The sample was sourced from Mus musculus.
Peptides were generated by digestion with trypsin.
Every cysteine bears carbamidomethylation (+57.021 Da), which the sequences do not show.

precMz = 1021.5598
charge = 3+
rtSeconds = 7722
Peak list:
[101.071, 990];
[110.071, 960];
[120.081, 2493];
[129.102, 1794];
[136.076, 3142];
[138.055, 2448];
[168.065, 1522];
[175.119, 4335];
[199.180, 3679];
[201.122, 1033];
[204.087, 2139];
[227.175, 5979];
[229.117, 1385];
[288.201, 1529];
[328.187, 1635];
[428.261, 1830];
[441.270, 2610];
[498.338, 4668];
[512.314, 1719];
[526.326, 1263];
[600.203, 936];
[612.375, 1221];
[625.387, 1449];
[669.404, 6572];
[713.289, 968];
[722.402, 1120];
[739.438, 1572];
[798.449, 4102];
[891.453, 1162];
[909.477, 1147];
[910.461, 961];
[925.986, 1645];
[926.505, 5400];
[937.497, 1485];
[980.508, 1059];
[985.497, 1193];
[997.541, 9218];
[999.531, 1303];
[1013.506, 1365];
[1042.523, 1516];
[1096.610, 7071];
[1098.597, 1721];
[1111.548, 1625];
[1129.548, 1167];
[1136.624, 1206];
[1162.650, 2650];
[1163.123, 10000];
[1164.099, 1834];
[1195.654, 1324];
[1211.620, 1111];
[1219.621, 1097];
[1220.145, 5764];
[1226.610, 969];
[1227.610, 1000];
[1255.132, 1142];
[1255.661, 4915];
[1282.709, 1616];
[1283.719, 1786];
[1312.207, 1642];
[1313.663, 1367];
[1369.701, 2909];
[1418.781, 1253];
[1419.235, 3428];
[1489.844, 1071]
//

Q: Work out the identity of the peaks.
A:
y1 +R: 175.119
y2 +L: 288.201
y4 +PI: 498.338
y5 +N: 612.375
y6 +G: 669.404
y7 +E: 798.449
y8 +Q: 926.505
y9 +A: 997.541
y10 +V: 1096.610
y12 +SV: 1282.709
b2 +IL: 227.175
b4 +VD: 441.270
b6 +LA: 625.387
b7 +N: 739.438
y8-NH3: 909.477
y9-NH3: 980.508
b7-NH3: 722.402
b18-NH3^2: 925.986
a2: 199.180
int DL-CO: 201.122
int DL: 229.117
int LVD: 328.187
Imm-Q: 101.071
Imm-Y: 136.076
y12 iso1: 1283.719

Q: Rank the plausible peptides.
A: ILVDLANPSGRPALAYESVVAQEGNPILR
Reliability: firm, 99%